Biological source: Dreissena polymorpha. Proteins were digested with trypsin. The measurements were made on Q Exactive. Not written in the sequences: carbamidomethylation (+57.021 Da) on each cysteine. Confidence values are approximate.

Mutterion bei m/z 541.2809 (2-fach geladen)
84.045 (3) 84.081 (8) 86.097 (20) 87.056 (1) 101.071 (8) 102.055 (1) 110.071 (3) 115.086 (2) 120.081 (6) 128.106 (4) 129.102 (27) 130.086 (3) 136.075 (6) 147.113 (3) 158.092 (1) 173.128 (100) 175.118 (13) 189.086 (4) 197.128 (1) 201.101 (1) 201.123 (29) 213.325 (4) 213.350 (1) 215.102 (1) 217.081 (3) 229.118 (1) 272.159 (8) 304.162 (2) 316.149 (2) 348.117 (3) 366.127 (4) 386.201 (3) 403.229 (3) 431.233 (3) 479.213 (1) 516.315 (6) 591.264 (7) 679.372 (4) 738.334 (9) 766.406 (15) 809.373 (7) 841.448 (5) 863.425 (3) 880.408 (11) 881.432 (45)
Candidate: TVDSYIVER, 0.99
Mods: none; Precursor error: +1.9 ppm; Bond coverage: 7 of 8; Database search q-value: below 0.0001; Organism: Dreissena polymorpha; Precursor neutral mass: 1080.547 Da; Order not fixed by the main ion series: T1-V2
Peak assignments:
immonium E-18: 84.05
immonium L/I: 86.10
immonium E: 102.06
immonium Y: 136.08
y1-17: 158.09
a2: 173.13
y1: 175.12
b2: 201.12
internal VD: 215.10
internal VE: 229.12
y2: 304.16
b3: 316.15
internal DSY-18: 348.12
internal DSY: 366.13
y3-17: 386.20
y3: 403.23
internal DSYI: 479.21
y4: 516.32
y5: 679.37
y6: 766.41
y7-18: 863.43
y7: 881.43